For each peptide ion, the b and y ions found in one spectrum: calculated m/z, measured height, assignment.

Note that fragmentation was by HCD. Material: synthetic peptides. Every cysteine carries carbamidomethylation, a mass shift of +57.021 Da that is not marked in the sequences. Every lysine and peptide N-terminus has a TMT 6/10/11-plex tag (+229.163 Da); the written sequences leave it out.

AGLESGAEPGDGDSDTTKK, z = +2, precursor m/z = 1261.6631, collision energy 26
301.207/200 = b1+|358.229/110 = b2+|376.276/260 = y1+|471.313/110 = b3+|600.355/360 = b4+|687.387/190 = b5+
733.534/70 = y2+|744.409/140 = b6+|789.922/90 = y11++|815.446/240 = b7+|834.581/80 = y3+|918.473/60 = y14++
935.629/470 = y4+|944.489/1000 = b8+|1137.688/500 = y6+|1213.590/740 = b11+|1309.736/740 = y8+|1385.638/270 = b13+
1578.838/350 = y11+|1587.697/110 = b15+

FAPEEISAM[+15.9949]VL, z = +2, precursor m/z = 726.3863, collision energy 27
132.102/30 = y1+|231.170/364 = y2+|378.206/364 = y3+|448.276/212 = b2+|449.243/30 = y4+|536.275/61 = y5+
674.371/182 = b4+|803.414/758 = b5+|916.498/1000 = b6+|1003.530/424 = b7+|1074.567/545 = b8+|1221.602/364 = b9+

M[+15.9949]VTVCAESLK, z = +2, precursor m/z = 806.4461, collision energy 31
376.276/890 = y1+|377.206/620 = b1+|476.274/420 = b2+|489.360/230 = y2+|576.392/710 = y3+|577.322/290 = b3+
676.390/360 = b4+|705.434/270 = y4+|776.472/390 = y5+|836.421/180 = b5+|907.458/110 = b6+|936.502/1000 = y6+
1035.571/530 = y7+|1036.500/240 = b7+|1123.532/100 = b8+|1136.618/660 = y8+|1235.687/460 = y9+

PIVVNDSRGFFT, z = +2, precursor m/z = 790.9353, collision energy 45
267.134/100 = y2+|327.223/110 = b1+|440.307/1000 = b2+|539.375/910 = b3+|555.827/40 = b8++|627.325/50 = y5+
638.444/290 = b4+|714.357/680 = y6+|752.487/110 = b5+|829.384/40 = y7+|867.514/220 = b6+|943.427/30 = y8+
954.546/40 = b7+|1042.495/40 = y9+|1141.564/50 = y10+|1254.648/30 = y11+

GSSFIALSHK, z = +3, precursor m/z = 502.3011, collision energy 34
257.171/370 = y2++|300.687/300 = y3++|357.229/120 = y4++|374.224/10 = b2+|376.276/470 = y1+|392.748/100 = y5++
449.290/10 = y6++|461.256/90 = b3+|513.335/410 = y2+|600.367/540 = y3+|608.324/600 = b4+|609.856/1000 = y9++
713.451/130 = y4+|721.408/320 = b5+|784.488/100 = y5+|792.445/460 = b6+|905.529/70 = b7+|992.561/60 = b8+

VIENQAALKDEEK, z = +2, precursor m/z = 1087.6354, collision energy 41
329.239/1000 = b1+|376.276/380 = y1+|442.323/380 = b2+|505.318/180 = y2+|571.365/420 = b3+|610.369/20 = y6++
634.361/420 = y3+|681.406/30 = y8++|685.408/240 = b4+|749.388/200 = y4+|770.959/70 = b10++|802.456/30 = y10++
813.467/320 = b5+|835.480/20 = b11++|884.504/280 = b6+|923.520/40 = y12++|955.541/290 = b7+|1068.625/120 = b8+
1106.646/170 = y5+|1219.730/110 = y6+|1290.767/160 = y7+|1361.804/90 = y8+|1425.883/30 = b9+|1489.863/20 = y9+
1540.910/50 = b10+|1603.906/40 = y10+|1732.948/20 = y11+|1846.032/30 = y12+

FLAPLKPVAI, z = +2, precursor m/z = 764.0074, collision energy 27
203.139/20 = y2+|377.239/270 = b1+|399.260/140 = y4+|490.323/350 = b2+|561.360/900 = b3+|564.881/1000 = b6++
613.407/30 = b7++|662.941/610 = b8++|698.460/580 = b9++|756.518/120 = y5+|771.497/50 = b5+|869.602/30 = y6+
966.655/670 = y7+|1037.692/240 = y8+|1128.755/100 = b6+|1150.776/140 = y9+

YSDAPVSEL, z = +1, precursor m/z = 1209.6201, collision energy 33
348.177/20 = y3+|393.234/160 = b1+|480.266/90 = b2+|544.298/80 = y5+|595.292/1000 = b3+|615.335/10 = y6+
666.330/510 = b4+|763.382/130 = b5+|862.451/170 = b6+|949.483/80 = b7+|1078.525/110 = b8+

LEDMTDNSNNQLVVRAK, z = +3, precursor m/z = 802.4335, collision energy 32
343.254/250 = b1+|376.276/220 = y1+|401.279/40 = y5++|447.313/130 = y2+|457.821/70 = y6++|472.297/190 = b2+
578.872/80 = y8++|587.324/610 = b3+|679.409/80 = y10++|702.482/60 = y4+|718.364/120 = b4+|736.431/1000 = y11++
793.944/170 = y12++|801.551/90 = y5+|819.412/100 = b5+|844.468/170 = y13++|909.988/760 = y14++|914.635/60 = y6+
934.439/410 = b6+|967.502/240 = y15++|979.994/60 = b15++|1032.023/200 = y16++|1048.482/50 = b7+|1135.514/50 = b8+

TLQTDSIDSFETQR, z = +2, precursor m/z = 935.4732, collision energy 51
175.119/780 = y1+|303.178/140 = y2+|331.218/1000 = b1+|404.225/190 = y3+|444.302/450 = b2+|533.268/30 = y4+
572.361/310 = b3+|673.408/60 = b4+|680.336/20 = y5+|767.368/150 = y6+|788.435/400 = b5+|875.467/110 = b6+
882.395/10 = y7+|1082.511/20 = y9+|1103.578/40 = b8+

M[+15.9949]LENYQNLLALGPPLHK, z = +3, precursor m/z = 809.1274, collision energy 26
257.171/13 = y2++|362.239/39 = y4++|376.276/118 = y1+|377.206/26 = b1+|410.766/1000 = y5++|439.276/395 = y6++
490.290/26 = b2+|495.819/184 = y7++|513.335/118 = y2+|531.337/118 = y8++|587.879/39 = y9++|619.332/39 = b3+
644.421/13 = y10++|723.471/118 = y4+|733.375/53 = b4+|820.524/408 = y5+|877.546/368 = y6+|896.439/53 = b5+
990.630/92 = y7+|1024.497/53 = b6+|1061.667/92 = y8+|1138.540/39 = b7+|1174.751/26 = y9+|1251.624/39 = b8+
1364.708/13 = b9+|1435.745/26 = b10+|1548.829/26 = b11+|1605.851/26 = b12+

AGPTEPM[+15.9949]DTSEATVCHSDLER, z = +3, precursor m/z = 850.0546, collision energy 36
175.119/110 = y1+|301.207/40 = b1+|358.229/40 = b2+|378.685/30 = y6++|417.246/140 = y3+|458.701/70 = y7++
532.273/30 = y4+|556.329/140 = b4+|558.759/40 = y9++|594.277/40 = y10++|619.305/160 = y5+|685.372/1000 = b5+
752.838/30 = y13++|756.363/150 = y6+|782.425/30 = b6+|916.394/320 = y7+|929.460/80 = b7+|1015.463/150 = y8+
1044.487/90 = b8+|1116.510/210 = y9+|1187.547/250 = y10+|1316.590/70 = y11+|1403.622/130 = y12+|1504.670/30 = y13+